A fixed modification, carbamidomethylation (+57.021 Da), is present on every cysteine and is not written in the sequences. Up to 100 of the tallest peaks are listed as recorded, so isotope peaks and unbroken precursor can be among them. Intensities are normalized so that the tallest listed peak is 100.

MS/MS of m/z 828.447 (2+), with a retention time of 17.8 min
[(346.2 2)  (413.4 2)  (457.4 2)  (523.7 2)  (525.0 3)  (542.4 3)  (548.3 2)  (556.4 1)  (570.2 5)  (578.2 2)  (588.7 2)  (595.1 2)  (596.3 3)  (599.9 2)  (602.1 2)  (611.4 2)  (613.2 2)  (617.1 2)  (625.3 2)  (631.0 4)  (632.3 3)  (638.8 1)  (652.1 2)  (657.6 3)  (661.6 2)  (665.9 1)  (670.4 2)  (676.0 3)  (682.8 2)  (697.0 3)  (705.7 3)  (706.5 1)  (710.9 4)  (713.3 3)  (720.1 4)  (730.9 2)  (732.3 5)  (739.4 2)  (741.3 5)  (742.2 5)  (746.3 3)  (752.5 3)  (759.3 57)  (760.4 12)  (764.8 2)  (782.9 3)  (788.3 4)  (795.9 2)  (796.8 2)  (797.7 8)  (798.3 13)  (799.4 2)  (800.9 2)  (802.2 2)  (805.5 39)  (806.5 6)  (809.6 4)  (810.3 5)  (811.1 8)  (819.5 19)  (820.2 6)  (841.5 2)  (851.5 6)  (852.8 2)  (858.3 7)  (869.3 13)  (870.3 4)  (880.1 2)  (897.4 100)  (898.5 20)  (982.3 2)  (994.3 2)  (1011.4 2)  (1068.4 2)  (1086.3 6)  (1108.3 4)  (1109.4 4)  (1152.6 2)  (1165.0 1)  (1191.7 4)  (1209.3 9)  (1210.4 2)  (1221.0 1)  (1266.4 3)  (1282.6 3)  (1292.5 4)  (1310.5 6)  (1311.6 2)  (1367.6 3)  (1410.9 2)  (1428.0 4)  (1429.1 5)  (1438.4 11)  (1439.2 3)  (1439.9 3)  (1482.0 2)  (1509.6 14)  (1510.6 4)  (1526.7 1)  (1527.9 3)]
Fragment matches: 897.4 b9 | 759.3 y8 | 898.5 b9+i | 819.5 precursor-H2O(2+) | 1509.6 b16 | 798.3 b8 | 869.3 a9 | 760.4 y8+i | 1438.4 b15 | 858.3 y9 | 1310.5 b13 | 741.3 y8-H2O | 570.2 b6 | 1108.3 b11 | 1292.5 b13-H2O | 1510.6 b16+i | 1367.6 b14 | 1282.6 a13 | 994.3 b10 | 799.4 b8+i | 1311.6 b13+i
Candidate: ARAAAES[Formyl]IVPNTTGAAK
Confidence in the match: 0.80

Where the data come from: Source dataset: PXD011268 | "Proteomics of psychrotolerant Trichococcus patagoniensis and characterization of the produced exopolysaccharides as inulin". Derived from Trichococcus patagoniensis. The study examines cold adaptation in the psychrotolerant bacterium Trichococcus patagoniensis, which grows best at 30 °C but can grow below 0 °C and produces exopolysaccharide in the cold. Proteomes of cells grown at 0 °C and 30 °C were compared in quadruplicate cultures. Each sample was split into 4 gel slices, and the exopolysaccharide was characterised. Sample details: strain: DSM 18806T; material: cells; treatment: growth at 0 °C; extract: French press lysate, in-gel tryptic digest; fraction: gel slice c. Cleaved with trypsin. Instrument: LTQ Orbitrap (fragmentation by CID). Expect fragment mass errors of up to 0.5 m/z.